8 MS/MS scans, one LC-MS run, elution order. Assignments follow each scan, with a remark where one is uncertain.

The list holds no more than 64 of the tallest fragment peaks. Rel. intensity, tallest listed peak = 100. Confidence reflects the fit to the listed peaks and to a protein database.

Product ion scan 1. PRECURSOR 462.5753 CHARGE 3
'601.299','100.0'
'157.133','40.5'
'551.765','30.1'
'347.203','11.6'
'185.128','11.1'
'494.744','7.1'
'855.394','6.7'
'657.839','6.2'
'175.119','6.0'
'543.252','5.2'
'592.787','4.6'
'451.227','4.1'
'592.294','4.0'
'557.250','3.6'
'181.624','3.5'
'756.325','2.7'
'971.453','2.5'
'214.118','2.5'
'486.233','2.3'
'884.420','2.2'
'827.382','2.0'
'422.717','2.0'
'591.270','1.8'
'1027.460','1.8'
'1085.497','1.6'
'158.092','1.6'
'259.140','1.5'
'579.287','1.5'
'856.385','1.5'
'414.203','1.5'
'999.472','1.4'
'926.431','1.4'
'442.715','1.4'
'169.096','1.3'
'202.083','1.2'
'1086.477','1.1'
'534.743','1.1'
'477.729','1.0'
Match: AIVNSGPREDATR
Probability: 99%
Neutral mass: 1384.704 Da | Stretches of unproven order: P7-R8, E9-D10, A11-T12
Marked peaks:
y1: 175.12
y3: 347.20
y5: 591.27
y7++: 422.72
y8++: 451.23
y9++: 494.74
y10++: 551.77
y11++: 601.30
y12++: 657.84
b2: 185.13
y1-NH3: 158.09
y2-NH3: 259.14
y7-NH3++: 414.20
y8-NH3: 884.42
y8-NH3++: 442.72
y9-NH3: 971.45
y9-NH3++: 486.23
y10-NH3: 1085.50
y10-NH3++: 543.25
y11-H2O++: 592.29
y11-NH3++: 592.79
a2: 157.13
int NS: 202.08
int VN: 214.12

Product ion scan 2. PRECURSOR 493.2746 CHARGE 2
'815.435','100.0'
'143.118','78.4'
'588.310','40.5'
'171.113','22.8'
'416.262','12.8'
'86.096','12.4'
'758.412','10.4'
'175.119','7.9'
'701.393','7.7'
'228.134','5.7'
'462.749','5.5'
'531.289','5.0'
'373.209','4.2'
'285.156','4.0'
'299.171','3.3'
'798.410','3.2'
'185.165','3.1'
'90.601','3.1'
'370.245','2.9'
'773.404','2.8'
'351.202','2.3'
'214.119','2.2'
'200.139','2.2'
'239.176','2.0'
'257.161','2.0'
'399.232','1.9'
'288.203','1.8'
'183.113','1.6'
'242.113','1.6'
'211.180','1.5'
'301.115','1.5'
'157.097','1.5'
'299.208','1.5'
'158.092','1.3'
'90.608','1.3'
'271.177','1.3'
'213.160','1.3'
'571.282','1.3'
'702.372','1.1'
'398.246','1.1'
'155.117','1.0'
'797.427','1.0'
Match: AVGGLGDQIR
Probability: 99%
Neutral mass: 984.535 Da | Stretches of unproven order: A1-V2
Marked peaks:
y1: 175.12
y2: 288.20
y3: 416.26
y4: 531.29
y5: 588.31
y6: 701.39
y6++: 351.20
y7: 758.41
y8: 815.44
b2: 171.11
b3: 228.13
b4: 285.16
y1-NH3: 158.09
y2-NH3: 271.18
y3-NH3: 399.23
y5-NH3: 571.28
y8-H2O: 797.43
y8-NH3: 798.41
a2: 143.12
a3: 200.14
a4: 257.16
int VG: 157.10
int VGG: 214.12
int GDQ: 301.12
imm L/I: 86.10

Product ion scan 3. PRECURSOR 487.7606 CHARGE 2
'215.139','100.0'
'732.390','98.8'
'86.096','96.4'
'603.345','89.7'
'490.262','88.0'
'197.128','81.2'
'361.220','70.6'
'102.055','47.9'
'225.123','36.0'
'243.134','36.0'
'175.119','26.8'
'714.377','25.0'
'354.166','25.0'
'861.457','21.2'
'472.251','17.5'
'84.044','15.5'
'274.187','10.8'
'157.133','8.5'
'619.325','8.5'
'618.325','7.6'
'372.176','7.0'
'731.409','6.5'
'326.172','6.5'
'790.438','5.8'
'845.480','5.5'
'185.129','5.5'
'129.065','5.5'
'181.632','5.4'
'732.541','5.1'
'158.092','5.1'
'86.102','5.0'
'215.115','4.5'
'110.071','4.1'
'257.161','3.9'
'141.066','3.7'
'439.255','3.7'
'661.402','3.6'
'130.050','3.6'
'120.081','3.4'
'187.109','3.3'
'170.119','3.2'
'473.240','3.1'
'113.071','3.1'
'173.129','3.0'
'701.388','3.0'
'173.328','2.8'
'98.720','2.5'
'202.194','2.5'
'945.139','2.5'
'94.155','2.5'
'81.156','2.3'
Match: ELELESVR
Probability: 99%
Neutral mass: 973.507 Da | Stretches of unproven order: none
Marked peaks:
y1: 175.12
y2: 274.19
y3: 361.22
y4: 490.26
y5: 603.35
y6: 732.39
y7: 845.48
b2: 243.13
b3: 372.18
y1-NH3: 158.09
y2-NH3: 257.16
y4-H2O: 472.25
y4-NH3: 473.24
y6-H2O: 714.38
b2-H2O: 225.12
b3-H2O: 354.17
a1: 102.06
a2: 215.14
int SV: 187.11
imm E-H2O: 84.04
imm L/I: 86.10

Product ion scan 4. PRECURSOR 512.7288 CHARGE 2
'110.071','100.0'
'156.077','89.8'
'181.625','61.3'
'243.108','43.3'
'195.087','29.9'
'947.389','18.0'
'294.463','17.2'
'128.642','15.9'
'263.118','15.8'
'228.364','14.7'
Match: HGLDDLMSH
Probability: 80%
Other candidates: something else - 20%
Neutral mass: 1023.443 Da
Marked peaks:
y1: 156.08
y2: 243.11
b2: 195.09
imm H: 110.07

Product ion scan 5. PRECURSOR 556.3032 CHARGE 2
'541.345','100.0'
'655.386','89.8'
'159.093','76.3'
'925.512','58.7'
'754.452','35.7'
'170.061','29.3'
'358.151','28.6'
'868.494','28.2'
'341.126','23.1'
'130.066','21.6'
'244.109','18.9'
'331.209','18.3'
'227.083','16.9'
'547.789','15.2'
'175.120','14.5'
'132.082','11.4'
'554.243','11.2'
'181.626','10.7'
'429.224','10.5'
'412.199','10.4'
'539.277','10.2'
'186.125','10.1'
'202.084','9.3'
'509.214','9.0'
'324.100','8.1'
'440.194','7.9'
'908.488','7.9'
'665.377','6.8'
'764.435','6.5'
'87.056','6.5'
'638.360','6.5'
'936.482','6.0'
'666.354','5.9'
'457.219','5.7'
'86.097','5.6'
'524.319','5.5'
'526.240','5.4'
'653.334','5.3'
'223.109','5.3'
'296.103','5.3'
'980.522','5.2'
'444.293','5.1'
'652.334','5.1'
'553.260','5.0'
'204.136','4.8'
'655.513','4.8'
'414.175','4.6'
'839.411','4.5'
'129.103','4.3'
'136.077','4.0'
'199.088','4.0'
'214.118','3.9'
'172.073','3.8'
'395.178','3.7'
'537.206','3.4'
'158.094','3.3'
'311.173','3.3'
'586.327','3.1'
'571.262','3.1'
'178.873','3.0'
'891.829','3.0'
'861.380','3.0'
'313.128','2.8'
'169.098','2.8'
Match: WGNVNPIGVR
Probability: 99%
Neutral mass: 1110.592 Da | Stretches of unproven order: G8-V9
Marked peaks:
y1: 175.12
y3: 331.21
y4: 444.29
y5: 541.35
y6: 655.39
y7: 754.45
y8: 868.49
y9: 925.51
b2: 244.11
b3: 358.15
b4: 457.22
b5: 571.26
y1-NH3: 158.09
y5-NH3: 524.32
y6-NH3: 638.36
y9-NH3: 908.49
b3-NH3: 341.13
b4-NH3: 440.19
b5-H2O: 553.26
b5-NH3: 554.24
a4: 429.22
p-NH3++: 547.79
int GN: 172.07
int NV-CO: 186.13
int NV: 214.12
int VNP: 311.17
imm L/I: 86.10
imm N: 87.06
imm W: 159.09

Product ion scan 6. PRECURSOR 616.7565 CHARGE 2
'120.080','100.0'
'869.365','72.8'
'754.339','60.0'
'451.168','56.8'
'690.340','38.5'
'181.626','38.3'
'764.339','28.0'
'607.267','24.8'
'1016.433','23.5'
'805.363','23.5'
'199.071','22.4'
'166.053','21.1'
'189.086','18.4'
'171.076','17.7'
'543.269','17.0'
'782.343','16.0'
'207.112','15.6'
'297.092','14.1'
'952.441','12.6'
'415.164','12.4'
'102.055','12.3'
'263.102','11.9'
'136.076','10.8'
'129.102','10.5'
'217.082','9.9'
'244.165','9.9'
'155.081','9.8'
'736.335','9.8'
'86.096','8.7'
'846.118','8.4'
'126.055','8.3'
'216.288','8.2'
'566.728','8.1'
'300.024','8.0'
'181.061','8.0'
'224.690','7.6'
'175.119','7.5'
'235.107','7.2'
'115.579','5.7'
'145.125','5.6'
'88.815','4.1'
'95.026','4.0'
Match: ESFDFRPGMM[Oxidation]
Probability: 95%
Neutral mass: 1231.498 Da | Stretches of unproven order: E1-S2, P7-G8
Marked peaks:
y1: 166.05
y2: 297.09
y4: 451.17
y5: 607.27
y6: 754.34
y7: 869.37
y8: 1016.43
b2: 217.08
b6: 782.34
y5-CH4SO: 543.27
y6-CH4SO: 690.34
y7-CH4SO: 805.36
y8-CH4SO: 952.44
b2-H2O: 199.07
b6-H2O: 764.34
a1: 102.06
a2: 189.09
int PG: 155.08
int SF-CO: 207.11
int SF: 235.11
int FD: 263.10
imm F: 120.08

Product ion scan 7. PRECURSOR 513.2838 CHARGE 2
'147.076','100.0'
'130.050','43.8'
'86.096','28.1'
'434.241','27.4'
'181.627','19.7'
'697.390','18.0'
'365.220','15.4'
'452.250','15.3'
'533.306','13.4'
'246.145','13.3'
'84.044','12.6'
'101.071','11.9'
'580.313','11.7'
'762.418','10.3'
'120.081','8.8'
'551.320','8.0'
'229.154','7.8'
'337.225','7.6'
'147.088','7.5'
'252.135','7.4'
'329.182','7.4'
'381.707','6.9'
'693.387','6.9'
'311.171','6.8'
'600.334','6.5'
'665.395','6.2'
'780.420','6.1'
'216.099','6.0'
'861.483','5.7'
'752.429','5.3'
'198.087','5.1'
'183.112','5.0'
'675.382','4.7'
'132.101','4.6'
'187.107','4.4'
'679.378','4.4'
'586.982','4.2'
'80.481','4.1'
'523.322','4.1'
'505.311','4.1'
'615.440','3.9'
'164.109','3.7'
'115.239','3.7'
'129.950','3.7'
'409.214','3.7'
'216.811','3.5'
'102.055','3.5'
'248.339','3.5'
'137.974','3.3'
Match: QSLPPGLSVQ
Probability: 99%
Neutral mass: 1024.553 Da | Stretches of unproven order: Q1-S2, P5-G6
Marked peaks:
y1: 147.08
y2: 246.15
y6: 600.33
y7: 697.39
b2: 216.10
b3: 329.18
b6: 580.31
b7: 693.39
b8: 780.42
y1-NH3: 130.05
y7-H2O: 679.38
b2-H2O: 198.09
b3-H2O: 311.17
b4-NH3: 409.21
b7-H2O: 675.38
b8-H2O: 762.42
b9-H2O: 861.48
a1: 101.07
a7: 665.40
a8: 752.43
int SV: 187.11
int PPG: 252.14
int LPPG: 365.22
int PPGLS: 452.25
int PPGLSV: 551.32
imm Q-NH3: 84.04
imm L/I: 86.10

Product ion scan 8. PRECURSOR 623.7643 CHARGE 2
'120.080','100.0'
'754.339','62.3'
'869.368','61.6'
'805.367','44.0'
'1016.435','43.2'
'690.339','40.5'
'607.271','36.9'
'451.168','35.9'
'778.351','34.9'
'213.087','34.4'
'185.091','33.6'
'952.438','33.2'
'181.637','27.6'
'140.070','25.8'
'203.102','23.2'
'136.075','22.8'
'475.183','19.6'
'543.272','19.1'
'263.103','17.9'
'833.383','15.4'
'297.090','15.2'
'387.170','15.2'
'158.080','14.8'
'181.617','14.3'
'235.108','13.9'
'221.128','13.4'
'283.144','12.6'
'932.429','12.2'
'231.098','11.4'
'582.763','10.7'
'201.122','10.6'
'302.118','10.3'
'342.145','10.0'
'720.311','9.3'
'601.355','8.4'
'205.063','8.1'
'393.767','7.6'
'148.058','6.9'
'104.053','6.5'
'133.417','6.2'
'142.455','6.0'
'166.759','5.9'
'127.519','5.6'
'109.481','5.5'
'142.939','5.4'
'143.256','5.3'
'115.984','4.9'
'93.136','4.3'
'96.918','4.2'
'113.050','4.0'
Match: ETFDFRPGM[Oxidation]M
Probability: 75%
Other candidates: ETFDFRPGMM[Oxidation] - 25%
Neutral mass: 1245.514 Da
Marked peaks (top candidate):
y4: 451.17
y5: 607.27
y6: 754.34
y7: 869.37
y8: 1016.44
b2: 231.10
y4-CH4SO: 387.17
y5-CH4SO: 543.27
y6-CH4SO: 690.34
y7-CH4SO: 805.37
y8-CH4SO: 952.44
b2-H2O: 213.09
b4-H2O: 475.18
b6-H2O: 778.35
b8-H2O: 932.43
a2: 203.10
int GM[Oxidation]: 205.06
int FD-CO: 235.11
int FD: 263.10
int PGM[Oxidation]: 302.12
imm M: 104.05
imm F: 120.08

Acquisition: The material is from Arabidopsis thaliana. Sample conditions: genotype: DCS1 overexpression (YFP tag); treatment: immunoprecipitation bait DCS1 (YFP tag). Digestion of the proteins employed trypsin. Instrument: Orbitrap Fusion; fragmentation: HCD.